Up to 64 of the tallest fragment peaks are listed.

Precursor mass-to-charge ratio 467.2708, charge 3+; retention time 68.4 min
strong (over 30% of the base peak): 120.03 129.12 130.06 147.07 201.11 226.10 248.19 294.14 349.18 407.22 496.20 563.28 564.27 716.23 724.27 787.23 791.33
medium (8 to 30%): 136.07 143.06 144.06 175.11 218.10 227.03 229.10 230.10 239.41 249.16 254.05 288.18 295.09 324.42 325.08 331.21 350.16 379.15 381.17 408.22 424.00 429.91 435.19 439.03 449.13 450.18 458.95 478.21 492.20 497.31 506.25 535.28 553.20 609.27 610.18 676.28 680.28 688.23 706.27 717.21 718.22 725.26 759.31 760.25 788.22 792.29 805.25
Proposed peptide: VH(cam)LVGIDIFTTK (prob. 40%); (cam)-VHLVGIDIFTTK (prob. 30%)
Measured neutral mass: 1398.791 Da
Ion assignments, taking the likeliest candidate: 120.03: imm F | 129.12: y1-18 | 147.07: y1 | 175.11: y3(2+) | 248.19: y2 | 294.14: b2 | 349.18: y3 | 407.22: b3 | 408.22: b3 isotope | 496.20: y4 | 506.25: b4 | 535.28: a5 | 563.28: b5 | 564.27: b5 isotope | 609.27: y5 | 610.18: y5 isotope | 676.28: b6 | 724.27: y6 | 725.26: y6 isotope | 791.33: b7 | 792.29: b7 isotope

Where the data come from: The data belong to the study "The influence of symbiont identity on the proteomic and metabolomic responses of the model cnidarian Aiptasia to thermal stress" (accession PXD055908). Species of origin: Exaiptasia diaphana. Sample conditions: material: host tissue fraction (symbionts removed). The protease here was trypsin. Run on Orbitrap Fusion Lumos, fragmented with HCD. Fragment tolerance: 0.5 m/z.